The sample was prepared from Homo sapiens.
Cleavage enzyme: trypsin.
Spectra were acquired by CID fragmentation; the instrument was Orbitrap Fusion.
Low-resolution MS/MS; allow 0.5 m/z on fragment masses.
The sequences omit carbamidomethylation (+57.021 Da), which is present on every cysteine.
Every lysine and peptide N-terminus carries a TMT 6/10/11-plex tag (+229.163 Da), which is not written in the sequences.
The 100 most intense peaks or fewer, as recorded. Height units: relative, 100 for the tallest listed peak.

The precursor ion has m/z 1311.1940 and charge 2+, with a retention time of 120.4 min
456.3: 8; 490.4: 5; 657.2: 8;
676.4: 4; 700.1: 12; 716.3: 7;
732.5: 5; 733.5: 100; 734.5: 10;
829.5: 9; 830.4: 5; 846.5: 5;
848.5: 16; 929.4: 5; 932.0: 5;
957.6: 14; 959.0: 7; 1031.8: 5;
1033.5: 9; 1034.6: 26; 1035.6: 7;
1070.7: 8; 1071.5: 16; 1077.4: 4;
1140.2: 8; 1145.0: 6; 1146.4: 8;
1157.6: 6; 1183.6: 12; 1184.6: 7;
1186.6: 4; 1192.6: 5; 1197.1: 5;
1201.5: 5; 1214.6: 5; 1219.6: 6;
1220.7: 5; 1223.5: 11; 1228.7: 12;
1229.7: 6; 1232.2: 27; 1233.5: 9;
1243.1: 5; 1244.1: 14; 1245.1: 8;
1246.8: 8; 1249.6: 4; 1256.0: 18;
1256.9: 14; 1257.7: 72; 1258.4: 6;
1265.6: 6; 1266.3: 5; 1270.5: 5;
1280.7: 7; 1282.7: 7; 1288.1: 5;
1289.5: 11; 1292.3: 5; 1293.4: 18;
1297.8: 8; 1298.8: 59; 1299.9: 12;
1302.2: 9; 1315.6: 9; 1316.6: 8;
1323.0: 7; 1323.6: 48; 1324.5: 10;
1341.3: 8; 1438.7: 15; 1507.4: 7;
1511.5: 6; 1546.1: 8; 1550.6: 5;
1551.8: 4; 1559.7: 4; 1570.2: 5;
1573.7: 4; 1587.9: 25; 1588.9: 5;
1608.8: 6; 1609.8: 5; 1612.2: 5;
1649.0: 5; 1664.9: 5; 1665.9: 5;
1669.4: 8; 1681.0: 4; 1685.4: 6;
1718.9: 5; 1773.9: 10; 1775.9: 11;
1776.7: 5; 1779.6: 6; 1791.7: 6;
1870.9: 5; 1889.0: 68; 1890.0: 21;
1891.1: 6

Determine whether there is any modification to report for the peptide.
No, none.

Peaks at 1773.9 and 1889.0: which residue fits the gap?
The gap is 115.1, which matches aspartate (D), residue mass 115.0.

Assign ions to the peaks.
490.4	y2
676.4	y3
733.5	y4
848.5	y5
1034.6	y7
1323.6	y9
1438.7	y10
1664.9	y12
1140.2	y15^2
829.5	b3
957.6	b4
1070.7	b5
1298.8	b7
1587.9	b9
1773.9	b11
1889.0	b12
716.3	y4-NH3
1280.7	b7-H2O
1870.9	b12-H2O
1302.2	prec-H2O^2
734.5	y4 13C
1035.6	y7 13C
1299.9	b7 13C
1324.5	y9 13C
1588.9	b9 13C
1665.9	y12 13C
1890.0	b12 13C

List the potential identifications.
LKEQLLDCEGEDGWNK - 99%

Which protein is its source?
RanBP2-like and GRIP domain-containing protein 3 (RGPD3, A6NKT7), residues 134 to 149; the same sequence is also encoded elsewhere (other genes: 4).

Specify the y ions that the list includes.
y2, y3, y4, y5, y7, y9, y10, y12 and y15.

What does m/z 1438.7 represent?
m/z 1438.7 is y10: the last 10 residues (DCEGEDGWNK), charge 1+.

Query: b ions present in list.
b3, b4, b5, b7, b9, b11 and b12.